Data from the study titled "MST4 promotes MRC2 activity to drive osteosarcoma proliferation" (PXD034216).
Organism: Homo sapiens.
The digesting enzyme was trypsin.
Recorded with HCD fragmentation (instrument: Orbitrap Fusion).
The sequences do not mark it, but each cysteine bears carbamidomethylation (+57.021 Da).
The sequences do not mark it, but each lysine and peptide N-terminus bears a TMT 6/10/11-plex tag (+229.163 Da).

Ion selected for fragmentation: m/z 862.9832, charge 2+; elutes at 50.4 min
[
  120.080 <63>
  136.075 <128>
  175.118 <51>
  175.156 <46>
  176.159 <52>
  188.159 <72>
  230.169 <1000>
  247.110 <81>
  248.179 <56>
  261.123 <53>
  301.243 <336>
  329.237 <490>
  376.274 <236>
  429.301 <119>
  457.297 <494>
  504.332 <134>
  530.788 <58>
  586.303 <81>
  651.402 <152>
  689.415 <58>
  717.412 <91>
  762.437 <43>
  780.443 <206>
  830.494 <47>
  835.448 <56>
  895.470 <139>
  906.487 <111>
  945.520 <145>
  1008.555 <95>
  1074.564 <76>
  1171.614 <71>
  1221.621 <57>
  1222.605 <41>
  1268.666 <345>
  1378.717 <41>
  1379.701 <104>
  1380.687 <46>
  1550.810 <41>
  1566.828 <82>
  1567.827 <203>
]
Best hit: VQPYLDEFQK
Estimated probability: 0.99
Other contenders: none close
Theoretical neutral mass: 1723.9551 Da | Precursor mass error: -1.9 ppm | Explained intensity: 81% | Bond coverage: 9 of 9 | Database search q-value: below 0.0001 | Source protein: Apolipoprotein A-I (APOA1, P15497) | Residues: 120-129 | Protein's organism: Bos taurus | Stretches of unproven order: none
Fragment annotation: 120.08 [imm F], 136.08 [imm Y], 230.17 [whole tag], 261.12 [internal PY], 301.24 [a1], 329.24 [b1], 376.27 [y1], 429.30 [a2], 457.30 [b2], 504.33 [y2], 651.40 [y3], 689.42 [a4], 717.41 [b4], 762.44 [y4-H2O], 780.44 [y4], 830.49 [b5], 895.47 [y5], 945.52 [b6], 1008.56 [y6], 1074.56 [b7], 1171.61 [y7], 1221.62 [b8], 1268.67 [y8], 1378.72 [y9-H2O], 1379.70 [y9-NH3]